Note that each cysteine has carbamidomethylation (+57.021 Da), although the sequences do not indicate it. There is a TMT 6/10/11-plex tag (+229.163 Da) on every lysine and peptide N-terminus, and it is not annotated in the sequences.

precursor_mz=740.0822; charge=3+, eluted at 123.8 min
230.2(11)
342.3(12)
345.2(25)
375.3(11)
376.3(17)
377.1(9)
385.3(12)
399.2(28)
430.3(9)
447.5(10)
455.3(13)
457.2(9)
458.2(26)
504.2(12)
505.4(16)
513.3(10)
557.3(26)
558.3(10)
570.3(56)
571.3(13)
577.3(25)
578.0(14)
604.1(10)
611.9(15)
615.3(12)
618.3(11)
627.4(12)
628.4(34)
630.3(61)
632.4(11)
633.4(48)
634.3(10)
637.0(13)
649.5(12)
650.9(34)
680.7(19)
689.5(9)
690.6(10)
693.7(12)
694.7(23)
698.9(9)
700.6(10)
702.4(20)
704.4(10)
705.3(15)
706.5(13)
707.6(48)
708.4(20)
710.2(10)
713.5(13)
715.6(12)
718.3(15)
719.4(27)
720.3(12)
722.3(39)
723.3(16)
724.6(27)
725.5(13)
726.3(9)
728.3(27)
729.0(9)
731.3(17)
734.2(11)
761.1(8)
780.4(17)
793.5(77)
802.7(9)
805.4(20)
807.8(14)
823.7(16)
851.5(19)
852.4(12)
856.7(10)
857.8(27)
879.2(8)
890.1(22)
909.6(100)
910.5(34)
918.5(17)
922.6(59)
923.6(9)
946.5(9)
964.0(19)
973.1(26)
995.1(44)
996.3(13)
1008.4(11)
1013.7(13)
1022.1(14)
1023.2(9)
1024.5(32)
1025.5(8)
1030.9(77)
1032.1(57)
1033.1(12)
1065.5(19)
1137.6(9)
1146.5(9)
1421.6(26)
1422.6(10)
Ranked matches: {"PIKPMQFLGDEETVR": "99%"}
PTMs: only the fixed ones | Formula: C94[13C]8H166N22[15N]2O28S | Explained intensity: 26% | Bond coverage: 11 of 14 | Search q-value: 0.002 | Protein match: Phosphoglycerate mutase 1 (PGAM1, P18669) | Species: Homo sapiens | Observed mass: 2217.225 Da | Residues whose order the peaks leave open: P4-M5, G9-D10, V14-R15
Explained peaks: 375.3 is y3, 399.2 is b3++, 504.2 is y4, 513.3 is b5++, 615.3 is y5-H2O, 633.4 is y5, 634.3 is y5 iso1, 650.9 is b7++, 707.6 is b8++, 731.3 is y6-NH3, 734.2 is p-H2O+++, 793.5 is b10++, 805.4 is y7, 890.1 is y13++, 918.5 is y8, 922.6 is b12++, 946.5 is y14++, 973.1 is b13++, 1065.5 is y9, 1421.6 is y12, 1422.6 is y12 iso1

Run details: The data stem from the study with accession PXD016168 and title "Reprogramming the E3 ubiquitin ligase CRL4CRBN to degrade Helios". Source species: Homo sapiens. Sample conditions: run type: fraction series; strain: Jurkat; material: cells; health: T-cell acute lymphoblastic leukemia cell line; time: 4 hours; tmt channels: vehicle (DMSO) x3, ALV1 1 µM, ALV2 1 µM; fraction: 4. Digest: trypsin. The peptide ions were fragmented by CID; the mass spectrometer was Orbitrap Fusion Lumos. Fragment tolerance: 0.5 m/z.